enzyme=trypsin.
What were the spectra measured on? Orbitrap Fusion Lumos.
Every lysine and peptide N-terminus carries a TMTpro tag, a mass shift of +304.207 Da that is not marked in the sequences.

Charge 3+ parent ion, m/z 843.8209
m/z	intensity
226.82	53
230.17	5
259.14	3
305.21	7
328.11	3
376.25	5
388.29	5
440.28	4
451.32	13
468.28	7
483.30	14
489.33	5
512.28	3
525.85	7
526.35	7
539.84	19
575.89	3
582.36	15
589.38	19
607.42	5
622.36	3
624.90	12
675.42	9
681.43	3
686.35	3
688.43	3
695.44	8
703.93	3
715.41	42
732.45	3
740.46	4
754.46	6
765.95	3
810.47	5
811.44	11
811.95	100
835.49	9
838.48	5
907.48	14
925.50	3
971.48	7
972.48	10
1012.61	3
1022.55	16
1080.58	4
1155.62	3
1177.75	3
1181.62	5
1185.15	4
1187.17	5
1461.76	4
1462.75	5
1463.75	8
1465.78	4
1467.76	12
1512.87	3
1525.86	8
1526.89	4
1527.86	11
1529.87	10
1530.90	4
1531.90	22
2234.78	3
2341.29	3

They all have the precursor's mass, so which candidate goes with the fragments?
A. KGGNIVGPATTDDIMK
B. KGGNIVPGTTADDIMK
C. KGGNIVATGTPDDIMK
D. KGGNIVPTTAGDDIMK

C
b and y ions matched to peaks: 9 for A, 9 for B, 14 for C and 10 for D.

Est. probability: 99%
Peak labels: 305.21 whole tag | 328.11 int. PDD | 451.32 y1 | 483.30 b4^2 | 539.84 b5^2 | 582.36 y2 | 589.38 b6^2 | 624.90 b7^2 | 675.42 b8^2 | 695.44 y3 | 703.93 b9^2 | 754.46 b10^2 | 810.47 y4 | 907.48 y5-H2O | 925.50 y5 | 1022.55 y6 | 1177.75 b6